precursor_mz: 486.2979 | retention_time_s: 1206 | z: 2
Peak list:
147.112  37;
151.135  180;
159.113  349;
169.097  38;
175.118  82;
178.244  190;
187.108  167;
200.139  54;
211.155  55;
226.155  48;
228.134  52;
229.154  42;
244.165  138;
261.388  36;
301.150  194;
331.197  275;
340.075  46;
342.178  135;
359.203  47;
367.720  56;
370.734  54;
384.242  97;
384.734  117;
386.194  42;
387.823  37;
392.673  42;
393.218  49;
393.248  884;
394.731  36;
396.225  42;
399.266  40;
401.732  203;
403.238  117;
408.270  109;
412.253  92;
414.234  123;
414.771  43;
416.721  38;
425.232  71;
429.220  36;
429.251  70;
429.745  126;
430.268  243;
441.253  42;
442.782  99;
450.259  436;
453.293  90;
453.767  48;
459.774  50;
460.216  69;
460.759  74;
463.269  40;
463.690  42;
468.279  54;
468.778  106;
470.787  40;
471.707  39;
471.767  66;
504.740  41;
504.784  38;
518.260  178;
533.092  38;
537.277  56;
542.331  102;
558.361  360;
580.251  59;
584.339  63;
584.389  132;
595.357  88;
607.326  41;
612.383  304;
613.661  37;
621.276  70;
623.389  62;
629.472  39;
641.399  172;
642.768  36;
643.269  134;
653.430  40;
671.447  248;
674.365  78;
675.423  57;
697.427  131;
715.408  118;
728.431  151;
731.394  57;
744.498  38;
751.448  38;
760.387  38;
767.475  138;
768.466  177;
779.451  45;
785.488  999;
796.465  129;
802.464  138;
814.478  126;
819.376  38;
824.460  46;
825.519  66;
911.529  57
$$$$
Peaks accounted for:
- y1 +K, 147.112
- y2 +P, 244.165
- y3 +S, 331.197
- y4 +V, 430.268
- y5 +K, 558.361
- y6 +L, 671.447
- y7 +N, 785.488
- y7^2, 393.248
- y8^2 +V, 442.782
- b2 +SV, 187.108
- b3 +N, 301.150
- b4 +L, 414.234
- b5 +K, 542.331
- b6 +V, 641.399
- b7 +S, 728.431
- y2-18, 226.155
- y4-18, 412.253
- y6-18, 653.430
- y7-18, 767.475
- y7-17, 768.466
- y7-18^2, 384.242
- y7-17^2, 384.734
- b2-18, 169.097
- b4-18, 396.225
- b6-18, 623.389
- a2, 159.113
Best match: SVNLKVSPK
Certainty: confident, 99%
PTMs: none; Chemical formula: C43H78N12O13; Explained intensity: 48%; Bond coverage: 8 of 8; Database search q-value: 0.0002; Organism: Homo sapiens; Residues whose order the peaks leave open: none
Apparently also in the isolation window: GVADKILKK, charge 2, m/z 486.32; its peaks: b3 228.134, b6 584.339, y5 629.472, b7 697.427, y6 744.498, b8 825.519

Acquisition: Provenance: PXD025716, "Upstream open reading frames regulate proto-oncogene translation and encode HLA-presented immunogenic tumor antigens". Sample: Homo sapiens. Experimental condition: material: CD34-enriched hematopoietic progenitor cells from mobilized blood; clinical group: benign (no hematological malignancy); extract: HLA class I peptides (W6/32 immunoaffinity); method: nano-LC-MS/MS, Orbitrap Fusion Lumos, CID, positive. The spectra come from peptides that were not subjected to protease digestion. How were the ions fragmented? By CID.